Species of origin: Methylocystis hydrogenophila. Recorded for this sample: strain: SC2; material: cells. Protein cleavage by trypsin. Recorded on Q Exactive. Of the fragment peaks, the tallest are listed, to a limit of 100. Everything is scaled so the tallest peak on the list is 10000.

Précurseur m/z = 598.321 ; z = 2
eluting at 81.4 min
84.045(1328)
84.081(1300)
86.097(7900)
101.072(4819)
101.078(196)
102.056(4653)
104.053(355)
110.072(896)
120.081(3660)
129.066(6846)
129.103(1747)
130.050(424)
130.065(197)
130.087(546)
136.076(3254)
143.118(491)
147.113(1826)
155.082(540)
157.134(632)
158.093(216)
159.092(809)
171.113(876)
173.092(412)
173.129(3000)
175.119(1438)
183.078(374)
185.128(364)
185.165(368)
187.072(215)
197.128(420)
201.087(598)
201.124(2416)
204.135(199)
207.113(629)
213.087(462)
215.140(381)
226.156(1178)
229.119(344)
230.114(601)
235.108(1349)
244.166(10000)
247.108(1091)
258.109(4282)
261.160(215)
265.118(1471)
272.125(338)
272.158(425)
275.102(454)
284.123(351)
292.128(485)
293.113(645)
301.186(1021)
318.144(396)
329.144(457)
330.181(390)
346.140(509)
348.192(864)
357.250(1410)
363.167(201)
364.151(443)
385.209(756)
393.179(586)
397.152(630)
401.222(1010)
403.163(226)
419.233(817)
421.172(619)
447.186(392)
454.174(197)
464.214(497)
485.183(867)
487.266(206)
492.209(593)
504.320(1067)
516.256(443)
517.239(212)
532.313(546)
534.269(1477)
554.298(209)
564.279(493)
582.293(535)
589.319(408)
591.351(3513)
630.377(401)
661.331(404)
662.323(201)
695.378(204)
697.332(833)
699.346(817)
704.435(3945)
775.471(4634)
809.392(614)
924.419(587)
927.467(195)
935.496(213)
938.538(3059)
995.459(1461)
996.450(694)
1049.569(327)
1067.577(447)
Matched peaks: {"y1": 147.11, "y2": 244.17, "y3": 357.25, "y4": 504.32, "y5": 591.35, "y6": 704.44, "y7": 775.47, "y8": 938.54, "y9": 1067.58, "b2": 129.07, "b3": 258.11, "b4": 421.17, "b5": 492.21, "y1-H2O": 129.10, "y1-NH3": 130.09, "y2-H2O": 226.16, "y9-H2O": 1049.57, "b4-H2O": 403.16, "a2": 101.07, "a3": 230.11, "a4": 393.18, "a5": 464.21, "p-H2O++": 589.32, "internal AI-CO": 157.13, "internal AE-CO": 173.09, "internal IS-CO": 173.13, "internal AE-H2O": 183.08, "internal AI": 185.13, "internal AE": 201.09, "internal IS": 201.12, "internal YA-CO": 207.11, "internal YA": 235.11, "internal FL": 261.16, "internal EY-CO": 265.12, "internal EY-H2O": 275.10, "internal EY": 293.11, "internal AEY-H2O": 346.14, "internal YAI": 348.19, "internal AEY": 364.15, "imm E-H2O": 84.05, "imm K-NH3": 84.08, "imm L/I": 86.10, "imm E": 102.06, "imm F": 120.08, "imm Y": 136.08}
First choice: GAEYAISFLPK
ID confidence: 0.99
Could also be: n/a
Formula: C57H86N12O16
Matched intensity: 75%
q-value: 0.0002
Precursor neutral mass: 1194.627 Da